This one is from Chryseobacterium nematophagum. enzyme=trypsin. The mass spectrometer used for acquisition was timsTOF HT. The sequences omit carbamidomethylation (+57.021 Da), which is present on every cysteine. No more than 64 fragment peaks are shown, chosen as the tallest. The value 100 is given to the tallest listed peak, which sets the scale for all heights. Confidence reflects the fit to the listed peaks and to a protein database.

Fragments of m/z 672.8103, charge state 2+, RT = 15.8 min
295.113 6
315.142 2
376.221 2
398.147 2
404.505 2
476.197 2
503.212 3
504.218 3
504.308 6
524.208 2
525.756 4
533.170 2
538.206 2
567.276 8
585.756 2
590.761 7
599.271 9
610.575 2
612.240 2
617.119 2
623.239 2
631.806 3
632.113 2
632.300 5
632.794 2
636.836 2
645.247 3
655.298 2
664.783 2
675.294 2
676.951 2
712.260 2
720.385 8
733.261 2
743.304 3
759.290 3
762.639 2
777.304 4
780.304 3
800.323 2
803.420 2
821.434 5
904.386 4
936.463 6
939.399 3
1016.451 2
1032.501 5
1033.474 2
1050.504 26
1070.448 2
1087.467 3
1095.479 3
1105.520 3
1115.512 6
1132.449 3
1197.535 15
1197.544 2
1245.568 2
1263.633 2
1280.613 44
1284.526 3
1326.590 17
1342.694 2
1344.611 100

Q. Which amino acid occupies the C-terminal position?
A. K = lysine.

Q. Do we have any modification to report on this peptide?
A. Yep: oxidation on M2.

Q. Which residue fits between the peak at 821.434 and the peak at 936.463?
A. They sit 115.029 apart, and that matches aspartate (D) (residue mass 115.027).

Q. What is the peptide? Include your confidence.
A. FM[Oxidation]NDTTDKTQK
ID confidence: high
Other candidates: none

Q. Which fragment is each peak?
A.
| m/z | ion |
|---|---|
| 1344.611 | parent |
| 1050.504 | y9 |
| 599.271 | y10^2 |
| 720.385 | y6 |
| 567.276 | y10-CH4SO^2 |
| 590.761 | b10-H2O^2 |
| 936.463 | y8 |
| 295.113 | b2 |
| 504.308 | y4 |
| 821.434 | y7 |
| 1032.501 | y9-H2O |
| 525.756 | y9^2 |
| 777.304 | b7-CH4SO |
| 376.221 | y3 |
| 1070.448 | b9 |
| 1197.544 | y10 |
| 476.197 | b8-H2O^2 |
| 803.420 | y7-H2O |
| 1033.474 | y9-NH3 |

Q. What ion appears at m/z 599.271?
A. Peak at m/z 599.271, assigned y10^2: the last 10 residues (MNDTTDKTQK), charge 2+.

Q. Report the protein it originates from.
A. Uncharacterized protein (D1632_12115, A0A3M7L8M7), residues 97 to 107.

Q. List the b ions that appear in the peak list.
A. b2 and b9.